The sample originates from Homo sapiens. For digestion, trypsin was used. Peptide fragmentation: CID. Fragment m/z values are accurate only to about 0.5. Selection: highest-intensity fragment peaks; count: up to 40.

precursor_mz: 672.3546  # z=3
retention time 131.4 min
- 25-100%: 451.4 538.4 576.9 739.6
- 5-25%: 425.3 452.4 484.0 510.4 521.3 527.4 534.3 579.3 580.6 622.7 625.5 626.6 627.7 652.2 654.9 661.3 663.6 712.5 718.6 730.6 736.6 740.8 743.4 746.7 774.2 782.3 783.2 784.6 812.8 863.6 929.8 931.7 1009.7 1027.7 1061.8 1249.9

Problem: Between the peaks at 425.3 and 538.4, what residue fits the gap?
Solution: The residue matching the gap of 113.1 is leucine or isoleucine (L/I), residue mass 113.1.

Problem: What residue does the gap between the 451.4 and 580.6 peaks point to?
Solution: gap=129.2; residue=glutamate (E); residue mass=129.0

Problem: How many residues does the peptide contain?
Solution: 14 residues long.

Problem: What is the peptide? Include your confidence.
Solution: YNFIPEVWAEVSEK(+304.21)
Match confidence: 99%

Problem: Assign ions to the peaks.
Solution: 739.6 is y10^2+, 451.4 is y1, 576.9 is y7^2+, 538.4 is b4, 730.6 is y10-18^2+, 774.2 is b13-18^2+, 863.6 is b7, 580.6 is y2, 783.2 is b13^2+, 425.3 is b3, 625.5 is b10^2+, 718.6 is b12^2+, 484.0 is y6^2+, 452.4 is y1 iso1, 510.4 is a4, 521.3 is b4-17